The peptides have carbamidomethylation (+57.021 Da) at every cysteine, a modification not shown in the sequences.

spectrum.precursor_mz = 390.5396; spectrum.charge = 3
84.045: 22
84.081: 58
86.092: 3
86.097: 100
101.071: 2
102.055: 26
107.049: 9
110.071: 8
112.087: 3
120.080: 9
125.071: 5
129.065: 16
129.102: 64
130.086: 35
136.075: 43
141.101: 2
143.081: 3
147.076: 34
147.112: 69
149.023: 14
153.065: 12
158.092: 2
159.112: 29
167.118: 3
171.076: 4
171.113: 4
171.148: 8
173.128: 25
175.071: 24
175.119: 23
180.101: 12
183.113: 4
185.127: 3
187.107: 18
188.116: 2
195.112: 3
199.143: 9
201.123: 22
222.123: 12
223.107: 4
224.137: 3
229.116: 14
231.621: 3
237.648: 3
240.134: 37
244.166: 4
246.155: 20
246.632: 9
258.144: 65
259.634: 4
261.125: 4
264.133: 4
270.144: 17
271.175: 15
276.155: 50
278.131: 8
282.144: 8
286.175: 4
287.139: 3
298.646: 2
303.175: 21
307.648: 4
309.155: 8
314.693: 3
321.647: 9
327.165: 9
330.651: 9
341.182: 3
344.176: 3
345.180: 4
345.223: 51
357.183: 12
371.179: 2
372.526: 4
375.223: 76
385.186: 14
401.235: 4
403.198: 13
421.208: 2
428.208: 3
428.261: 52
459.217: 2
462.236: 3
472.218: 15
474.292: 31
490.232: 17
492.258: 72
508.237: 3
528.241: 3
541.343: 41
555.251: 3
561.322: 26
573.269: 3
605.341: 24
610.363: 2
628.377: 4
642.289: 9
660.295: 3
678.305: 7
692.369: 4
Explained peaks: 375.22 is y3 | 147.11 is y1 | 258.14 is b2 | 129.10 is y1-H2O | 84.08 is immonium K-NH3 | 276.16 is y2 | 136.08 is immonium Y | 240.13 is b2-H2O | 130.09 is y1-NH3 | 474.29 is y4 | 102.06 is a1 | 561.32 is y5 | 84.05 is immonium E-H2O | 490.23 is b4-H2O | 403.20 is b3-H2O | 678.31 is b6-H2O | 286.18 is int(SVV) | 508.24 is b4 | 237.65 is y4²⁺ | 421.21 is b3 | 188.12 is y3²⁺
Call: EKYSTSVVEK
Match confidence: high
Not ruled out: none in contention
Modifications: none; Formula: C51H84N12O19; Precursor mass error: -0.5 ppm; Intensity explained: 41%; Bonds covered: 8 of 9; Species: Mus musculus; Residues the ladder does not order: E1-K2
Probable second peptide in the scan: SSLM(ox)VAR (2+), giving 175.07 is b2 | 175.12 is y1 | 246.16 is y2 | 345.22 is y3 | 492.26 is y4 | 605.34 is y5 | 692.37 is y6

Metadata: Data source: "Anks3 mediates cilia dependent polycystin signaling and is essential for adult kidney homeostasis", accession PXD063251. Sampled organism(s): Mus musculus. Conditions of this sample: strain: Pkd1 flox/flox; Pax8rtTA; TetOCre; material: primary kidney cell culture; extract: anti-Anks3 immunoprecipitate, 75 kDa gel band. Proteolytic enzyme: trypsin. Mass spectrometer: Q Exactive Plus.